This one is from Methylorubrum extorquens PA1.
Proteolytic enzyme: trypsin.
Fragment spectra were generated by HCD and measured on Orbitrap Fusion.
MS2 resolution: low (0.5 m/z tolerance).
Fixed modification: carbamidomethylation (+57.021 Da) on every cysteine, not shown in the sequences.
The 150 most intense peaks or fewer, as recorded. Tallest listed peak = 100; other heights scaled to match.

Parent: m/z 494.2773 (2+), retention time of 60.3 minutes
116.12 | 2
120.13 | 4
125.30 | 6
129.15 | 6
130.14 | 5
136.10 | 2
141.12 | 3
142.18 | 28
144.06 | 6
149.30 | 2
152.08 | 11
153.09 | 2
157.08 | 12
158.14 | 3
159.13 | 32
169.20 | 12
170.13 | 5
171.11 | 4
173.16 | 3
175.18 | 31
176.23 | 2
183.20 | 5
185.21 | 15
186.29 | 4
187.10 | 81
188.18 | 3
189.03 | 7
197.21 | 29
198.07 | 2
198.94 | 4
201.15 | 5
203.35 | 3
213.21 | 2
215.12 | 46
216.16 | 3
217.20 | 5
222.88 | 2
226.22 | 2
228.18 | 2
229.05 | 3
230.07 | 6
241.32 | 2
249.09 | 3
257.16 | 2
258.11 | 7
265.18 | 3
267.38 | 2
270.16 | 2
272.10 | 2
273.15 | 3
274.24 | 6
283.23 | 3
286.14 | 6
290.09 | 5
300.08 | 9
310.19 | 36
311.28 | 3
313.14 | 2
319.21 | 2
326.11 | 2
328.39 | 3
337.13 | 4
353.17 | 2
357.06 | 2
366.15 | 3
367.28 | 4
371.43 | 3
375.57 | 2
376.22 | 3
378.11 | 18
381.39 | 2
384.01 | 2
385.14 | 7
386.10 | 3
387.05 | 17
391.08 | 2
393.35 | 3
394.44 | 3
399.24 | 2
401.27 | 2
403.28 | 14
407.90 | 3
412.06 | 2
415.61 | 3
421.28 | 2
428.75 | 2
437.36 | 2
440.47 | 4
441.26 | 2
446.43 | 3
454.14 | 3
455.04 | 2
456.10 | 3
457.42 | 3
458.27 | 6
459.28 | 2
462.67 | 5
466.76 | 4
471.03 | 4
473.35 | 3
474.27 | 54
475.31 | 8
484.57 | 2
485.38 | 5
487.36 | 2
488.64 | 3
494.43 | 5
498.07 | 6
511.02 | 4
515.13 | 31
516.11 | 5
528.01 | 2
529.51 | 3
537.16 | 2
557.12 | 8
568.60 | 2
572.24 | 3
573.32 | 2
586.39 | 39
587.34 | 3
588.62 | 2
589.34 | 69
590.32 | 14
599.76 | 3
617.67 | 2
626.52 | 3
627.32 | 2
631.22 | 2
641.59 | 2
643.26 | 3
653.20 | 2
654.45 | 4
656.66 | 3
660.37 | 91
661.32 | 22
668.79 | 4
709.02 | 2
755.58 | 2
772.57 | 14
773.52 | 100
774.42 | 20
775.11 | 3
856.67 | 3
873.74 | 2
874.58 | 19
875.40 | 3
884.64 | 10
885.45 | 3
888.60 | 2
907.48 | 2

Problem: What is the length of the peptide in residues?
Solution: Its length is 9 residues.

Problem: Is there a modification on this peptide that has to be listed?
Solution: No reportable modification.

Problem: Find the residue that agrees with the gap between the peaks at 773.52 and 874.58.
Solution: The difference is 101.06, which corresponds to threonine (T), residue mass 101.05.

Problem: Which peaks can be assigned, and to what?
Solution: 773.52 = y7+, 660.37 = y6+, 187.10 = a2+, 589.34 = y5+, 474.27 = y4+, 215.12 = b2+, 310.19 = b3-H2O+, 175.18 = y1+, 197.21 = b2-H2O+, 661.32 = y6+ isotope, 774.42 = y7+ isotope, 874.58 = y8+, 403.28 = y3+, 590.32 = y5+ isotope, 157.08 = y1-H2O+, 475.31 = y4+ isotope, 875.40 = y8+ isotope, 273.15 = y2-NH3+, 399.24 = b4+

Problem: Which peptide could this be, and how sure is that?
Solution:
- LTLADALDR (99%)

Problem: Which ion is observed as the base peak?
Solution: At m/z 773.52 the ion is y7+, which denotes the last 7 residues (LADALDR), charge 1+.